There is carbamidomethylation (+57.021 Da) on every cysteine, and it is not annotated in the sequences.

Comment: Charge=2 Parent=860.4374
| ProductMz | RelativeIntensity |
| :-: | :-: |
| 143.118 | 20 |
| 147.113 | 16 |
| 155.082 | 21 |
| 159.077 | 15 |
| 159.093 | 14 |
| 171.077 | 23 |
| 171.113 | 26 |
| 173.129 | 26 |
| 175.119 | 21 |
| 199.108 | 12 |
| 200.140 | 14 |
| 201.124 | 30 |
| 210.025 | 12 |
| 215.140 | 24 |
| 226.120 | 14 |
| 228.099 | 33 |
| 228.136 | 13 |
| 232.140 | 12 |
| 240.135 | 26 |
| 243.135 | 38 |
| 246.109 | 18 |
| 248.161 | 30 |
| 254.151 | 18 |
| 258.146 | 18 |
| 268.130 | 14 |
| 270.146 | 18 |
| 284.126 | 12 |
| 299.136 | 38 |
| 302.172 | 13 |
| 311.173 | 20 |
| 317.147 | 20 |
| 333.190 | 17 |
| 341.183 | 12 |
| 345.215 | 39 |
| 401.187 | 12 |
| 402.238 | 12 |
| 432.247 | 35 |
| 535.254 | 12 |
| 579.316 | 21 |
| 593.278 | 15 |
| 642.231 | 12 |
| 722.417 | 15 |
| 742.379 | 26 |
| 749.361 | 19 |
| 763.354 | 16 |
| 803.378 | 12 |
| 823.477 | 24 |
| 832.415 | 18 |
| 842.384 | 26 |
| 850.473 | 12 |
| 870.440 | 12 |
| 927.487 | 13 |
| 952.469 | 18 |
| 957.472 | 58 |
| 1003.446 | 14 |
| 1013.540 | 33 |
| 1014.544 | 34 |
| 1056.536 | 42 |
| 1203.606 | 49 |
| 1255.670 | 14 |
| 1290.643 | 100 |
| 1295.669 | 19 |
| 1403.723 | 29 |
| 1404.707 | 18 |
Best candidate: TGSALSFVSQYFSPTK 99%
Formula: C79H118N18O25; Theoretical neutral mass: 1718.8516 Da; Precursor mass error: +5.1 ppm; From protein: Collagen alpha-6(VI) chain (COL6A6, A6NMZ7); Residues: 701-716; Neutral mass: 1718.860 Da; Stretches of unproven order: T1-G2
Fragment annotation: [(147.11, "y1"), (159.08, "b2"), (171.11, "internal PT-CO"), (173.13, "internal LS-CO"), (199.11, "internal PT"), (201.12, "internal LS"), (228.10, "b3-H2O"), (246.11, "b3"), (248.16, "y2"), (299.14, "b4-H2O"), (317.15, "b4"), (345.22, "y3"), (432.25, "y4"), (579.32, "y5"), (742.38, "y6"), (832.42, "b9-H2O"), (870.44, "y7"), (957.47, "y8"), (1056.54, "y9"), (1203.61, "y10"), (1290.64, "y11"), (1403.72, "y12")]

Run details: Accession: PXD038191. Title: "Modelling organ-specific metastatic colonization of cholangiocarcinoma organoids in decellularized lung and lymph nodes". The sample comes from Homo sapiens. Sample conditions: material: decellularized lung tissue. Digestion of the proteins employed trypsin. Note that the data were acquired on Orbitrap Fusion Lumos with HCD fragmentation.